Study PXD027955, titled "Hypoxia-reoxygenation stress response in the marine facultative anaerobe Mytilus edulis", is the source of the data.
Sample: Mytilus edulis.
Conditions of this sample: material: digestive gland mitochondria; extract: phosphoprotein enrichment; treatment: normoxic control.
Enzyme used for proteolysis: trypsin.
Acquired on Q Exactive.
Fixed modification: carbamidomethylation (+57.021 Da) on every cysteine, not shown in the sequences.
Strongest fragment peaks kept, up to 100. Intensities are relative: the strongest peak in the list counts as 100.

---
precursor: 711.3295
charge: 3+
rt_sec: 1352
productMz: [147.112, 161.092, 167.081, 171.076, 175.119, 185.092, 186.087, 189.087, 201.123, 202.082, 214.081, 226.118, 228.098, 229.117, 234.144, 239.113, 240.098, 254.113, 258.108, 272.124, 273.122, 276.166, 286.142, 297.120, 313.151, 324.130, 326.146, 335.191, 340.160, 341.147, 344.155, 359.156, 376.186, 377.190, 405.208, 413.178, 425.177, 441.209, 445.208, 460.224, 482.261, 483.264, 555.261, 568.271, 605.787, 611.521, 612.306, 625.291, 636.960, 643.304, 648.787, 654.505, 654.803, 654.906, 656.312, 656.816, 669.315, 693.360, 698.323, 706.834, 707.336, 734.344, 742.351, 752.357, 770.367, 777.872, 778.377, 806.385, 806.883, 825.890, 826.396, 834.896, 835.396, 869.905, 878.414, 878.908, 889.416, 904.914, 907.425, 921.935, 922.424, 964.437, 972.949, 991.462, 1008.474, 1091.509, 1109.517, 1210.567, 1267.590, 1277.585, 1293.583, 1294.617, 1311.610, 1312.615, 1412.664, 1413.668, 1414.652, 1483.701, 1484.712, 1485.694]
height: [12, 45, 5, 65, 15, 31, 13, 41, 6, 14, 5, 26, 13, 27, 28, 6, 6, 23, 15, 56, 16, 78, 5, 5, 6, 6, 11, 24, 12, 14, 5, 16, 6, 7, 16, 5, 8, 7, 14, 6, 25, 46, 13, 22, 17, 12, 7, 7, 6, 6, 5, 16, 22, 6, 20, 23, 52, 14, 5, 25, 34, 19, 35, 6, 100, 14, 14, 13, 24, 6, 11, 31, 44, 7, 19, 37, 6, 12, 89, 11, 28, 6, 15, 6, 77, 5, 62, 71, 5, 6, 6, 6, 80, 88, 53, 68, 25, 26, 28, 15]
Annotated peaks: 770.367: y6 | 907.425: y7 | 1312.615: y11 isotope | 1311.610: y11 | 276.166: y2 | 1008.474: y8 | 1210.567: y10 | 1413.668: y12 isotope | 171.076: b2-H2O | 1109.517: y9 | 272.124: b3-H2O | 1412.664: y12 | 669.315: y5 | 161.092: a2 | 835.396: y16 2+ isotope | 189.087: b2 | 878.908: y17 2+ isotope | 742.351: y13 2+ | 707.336: y12 2+ isotope | 834.896: y16 2+ | 1484.712: y13 isotope | 1483.701: y13 | 706.834: y12 2+ | 806.883: y15 2+ isotope | 656.816: y11 2+ isotope | 568.271: y4 | 656.312: y11 2+ | 878.414: y17 2+ | 605.787: y10 2+ | 405.208: y3 | 359.156: b4-H2O | 175.119: y1 | 778.377: y14 2+ isotope | 202.082: int SGG | 445.208: y7-H2O 2+ | 777.872: y14 2+ | 806.385: y15 2+ | 186.087: int GGA | 555.261: y9 2+ | 340.160: int TTH | 921.935: y18 2+ | 826.396: y16-H2O 2+ isotope | 869.905: y17-NH3 2+ | 441.209: int TTTH | 239.113: int TH | 825.890: y16-H2O 2+ | 889.416: y7-H2O | 752.357: y6-H2O | 698.323: y12-NH3 2+ | 1091.509: y9-H2O
Peptide candidates:
1) STTSSGGAATTTTTHTTYETR | 99%
Mods: none; Theoretical neutral mass: 2130.9665 Da; Error: +0.1 ppm; Matched intensity: 72%; Bonds covered: 19 of 20; Measured neutral mass: 2130.967 Da